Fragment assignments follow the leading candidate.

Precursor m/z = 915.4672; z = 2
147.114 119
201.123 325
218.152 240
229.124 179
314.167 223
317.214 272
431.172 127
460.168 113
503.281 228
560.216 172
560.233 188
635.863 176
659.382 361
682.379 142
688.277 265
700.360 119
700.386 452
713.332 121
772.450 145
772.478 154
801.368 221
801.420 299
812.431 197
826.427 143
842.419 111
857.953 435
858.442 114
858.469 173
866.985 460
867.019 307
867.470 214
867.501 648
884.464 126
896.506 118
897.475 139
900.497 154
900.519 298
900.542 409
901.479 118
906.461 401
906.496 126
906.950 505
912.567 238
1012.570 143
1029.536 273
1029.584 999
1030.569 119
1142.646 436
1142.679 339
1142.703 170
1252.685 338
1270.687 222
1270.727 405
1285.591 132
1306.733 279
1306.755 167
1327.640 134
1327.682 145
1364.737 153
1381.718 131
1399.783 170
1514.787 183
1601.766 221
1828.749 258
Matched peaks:
147.11 y1 +K
218.15 y2 +A
317.21 y3 +V
503.28 y5 +GE
659.38 y6 +R
772.48 y7 +L
900.52 y8 +Q
1029.58 y9 +E
1142.65 y10 +I
1270.73 y11 +Q
635.86 y11++
700.39 y12++ +E
1514.79 y13 +D
801.42 y14++ +S
857.95 y15++ +L
431.17 b4
560.22 b5 +E
688.28 b6 +Q
801.37 b7 +I
1327.64 b11
842.42 b15++
1252.69 y11-H2O
1381.72 y12-H2O
201.12 a2
906.46 parent-H2O++
906.95 parent-NH3++
460.17 internal-SDEQ
Best candidate: DLSDEQIEQLRGEVAK
Estimated confidence: 99%
Formula: C76H128N22O30
Calculated mass: 1828.9167 Da
Cleavages seen: 14 of 15
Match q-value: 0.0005

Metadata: Protein cleavage by trypsin. Tandem mass spectra were obtained on Q Exactive HF.